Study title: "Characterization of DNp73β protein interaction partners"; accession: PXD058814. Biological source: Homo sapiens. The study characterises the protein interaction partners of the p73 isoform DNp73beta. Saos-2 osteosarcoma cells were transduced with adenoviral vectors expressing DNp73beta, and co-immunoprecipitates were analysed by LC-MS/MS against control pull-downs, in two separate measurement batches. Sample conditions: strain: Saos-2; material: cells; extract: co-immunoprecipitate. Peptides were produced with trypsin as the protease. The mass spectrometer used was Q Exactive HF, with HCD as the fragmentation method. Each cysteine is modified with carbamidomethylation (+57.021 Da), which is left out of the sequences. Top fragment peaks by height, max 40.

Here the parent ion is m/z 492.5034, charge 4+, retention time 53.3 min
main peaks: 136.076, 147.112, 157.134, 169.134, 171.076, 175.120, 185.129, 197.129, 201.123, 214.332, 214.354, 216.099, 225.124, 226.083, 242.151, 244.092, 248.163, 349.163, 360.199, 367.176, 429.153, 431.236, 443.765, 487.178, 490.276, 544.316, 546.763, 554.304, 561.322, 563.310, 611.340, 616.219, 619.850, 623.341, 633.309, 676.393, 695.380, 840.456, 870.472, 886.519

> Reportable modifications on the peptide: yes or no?
No reportable modification.

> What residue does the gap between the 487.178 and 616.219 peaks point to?
Delta = 129.041; match: glutamate (E) (residue mass 129.043).

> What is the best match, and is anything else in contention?
NENEEILERPAQLANAR - near certain, 99%

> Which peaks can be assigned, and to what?
175.12: y(1), 360.20: y(3), 431.24: y(4), 544.32: y(5), 563.31: y(10)^2, 619.85: y(11)^2, 676.39: y(12)^2, 244.09: b(2), 487.18: b(4), 616.22: b(5), 490.28: y(9)-NH3^2, 554.30: y(10)-H2O^2, 611.34: y(11)-NH3^2, 226.08: b(2)-H2O, 216.10: a(2), 157.13: internal LA-CO, 185.13: internal LA, 242.15: internal QL

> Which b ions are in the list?
b2, b4 and b5.

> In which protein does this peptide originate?
LIM domain and actin-binding protein 1 (LIMA1, Q9UHB6), residues 469 to 485.

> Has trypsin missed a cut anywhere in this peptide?
There are none.

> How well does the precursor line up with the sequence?
theoretical_mz=492.5040; error=-1.2 ppm.